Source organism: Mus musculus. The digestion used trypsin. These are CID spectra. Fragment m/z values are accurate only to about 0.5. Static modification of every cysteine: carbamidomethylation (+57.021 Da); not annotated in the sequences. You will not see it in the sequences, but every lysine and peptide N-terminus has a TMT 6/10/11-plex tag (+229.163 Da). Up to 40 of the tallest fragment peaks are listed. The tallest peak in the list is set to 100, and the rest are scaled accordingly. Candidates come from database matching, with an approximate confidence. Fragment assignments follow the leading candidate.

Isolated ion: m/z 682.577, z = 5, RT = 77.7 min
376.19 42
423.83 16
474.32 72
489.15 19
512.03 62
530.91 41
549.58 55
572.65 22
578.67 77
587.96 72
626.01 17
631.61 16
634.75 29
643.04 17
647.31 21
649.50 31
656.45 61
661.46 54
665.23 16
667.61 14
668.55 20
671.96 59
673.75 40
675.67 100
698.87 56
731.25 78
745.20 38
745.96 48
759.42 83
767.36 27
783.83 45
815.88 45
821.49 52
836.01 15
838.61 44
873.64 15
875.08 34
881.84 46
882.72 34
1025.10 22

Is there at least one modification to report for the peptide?
No, none to report.

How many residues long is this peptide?
Length: 20 residues.

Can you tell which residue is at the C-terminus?
The residue is lysine (K).

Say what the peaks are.
- y1 +K, 376.19
- y3(2+) +IK, 423.83
- y10(2+), 881.84
- y12(3+) +HL, 671.96
- b8(2+), 698.87
- b9(2+) +H, 767.36
- b13(2+), 1025.10
- b15(3+) +WN, 783.83
- b14(3+) or y8(2+), 745.96

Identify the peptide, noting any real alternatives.
FTDDDKTDHLSWEWNLTIKK
Estimated probability: 99%

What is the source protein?
Rho GDP-dissociation inhibitor 1 (Arhgdia, Q99PT1), residues 181 to 200.

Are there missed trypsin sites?
Yes; the enzyme missed 2, after K6 and K19.

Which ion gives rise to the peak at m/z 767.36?
Peak at m/z 767.36, assigned b9(2+): the first 9 residues (FTDDDKTDH), charge 2+.

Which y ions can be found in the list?
y1, y3, y10 and y12.